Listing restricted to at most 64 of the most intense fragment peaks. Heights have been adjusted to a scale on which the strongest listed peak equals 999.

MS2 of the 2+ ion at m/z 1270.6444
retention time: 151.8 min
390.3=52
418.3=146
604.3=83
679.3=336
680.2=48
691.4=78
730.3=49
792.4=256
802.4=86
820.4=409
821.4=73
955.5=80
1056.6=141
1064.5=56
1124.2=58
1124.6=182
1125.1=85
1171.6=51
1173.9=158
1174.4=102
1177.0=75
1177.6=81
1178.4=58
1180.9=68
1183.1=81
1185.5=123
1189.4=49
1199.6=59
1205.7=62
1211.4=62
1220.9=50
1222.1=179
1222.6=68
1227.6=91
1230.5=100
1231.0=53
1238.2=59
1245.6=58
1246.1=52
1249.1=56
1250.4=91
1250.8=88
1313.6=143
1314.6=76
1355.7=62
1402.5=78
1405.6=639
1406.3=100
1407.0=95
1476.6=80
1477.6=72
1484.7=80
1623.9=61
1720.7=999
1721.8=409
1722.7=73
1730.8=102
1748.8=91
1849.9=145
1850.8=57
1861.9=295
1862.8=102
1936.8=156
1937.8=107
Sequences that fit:
* [TMTpro]-IWSEPFYQETYLPYMIR: 0.99
Modifications: a TMTpro tag on the N-terminus | Chemical formula: C116[13C]7H175N23[15N]2O31S | Precursor mass error: -1.6 ppm | Share of listed intensity explained: 63% | Cleavages seen: 12 of 16 | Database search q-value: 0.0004 | From protein: DNA-dependent protein kinase catalytic subunit (PRKDC, P78527) | Location: 3030-3046 | Precursor neutral mass: 2539.274 Da | Stretches of unproven order: P13-R17
Identified fragments: 679.3 [y5], 792.4 [y6], 955.5 [y7], 1056.6 [y8], 1185.5 [y9], 1313.6 [y10], 1476.6 [y11], 1623.9 [y12], 1720.7 [y13], 1849.9 [y14], 1936.8 [y15], 418.3 [b1], 604.3 [b2], 691.4 [b3], 820.4 [b4], 1064.5 [b6], 1227.6 [b7], 1355.7 [b8], 1484.7 [b9], 1748.8 [b11], 1861.9 [b12], 802.4 [b4-H2O], 1730.8 [b11-H2O], 390.3 [a1], 1199.6 [a7], 680.2 [y5 isotope], 821.4 [b4 isotope], 1314.6 [y10 isotope], 1477.6 [y11 isotope], 1721.8 [y13 isotope], 1850.8 [y14 isotope], 1862.8 [b12 isotope], 1937.8 [y15 isotope]

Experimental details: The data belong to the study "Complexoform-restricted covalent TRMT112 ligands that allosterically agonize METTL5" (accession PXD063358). Biological source: Homo sapiens. Sample details: strain: Ramos; material: cells; extract: streptavidin enrichment of probe-labelled proteins (protein-directed ABPP); method: TMT multiplex, MS3, Orbitrap; multiplexed conditions: DMSO or competitors FWG-1A, FWG-1B, FWG-2A, FWG-2B (50 µM, 3 h) followed by alkyne probes FWG-3A, FWG-3B, FWG-4A, FWG-4B (10 µM, 1 h); fraction: 10. Proteins were cut into peptides with trypsin. MS2 fragmentation method: CID. The fragment scans are low resolution (about ±0.5 m/z).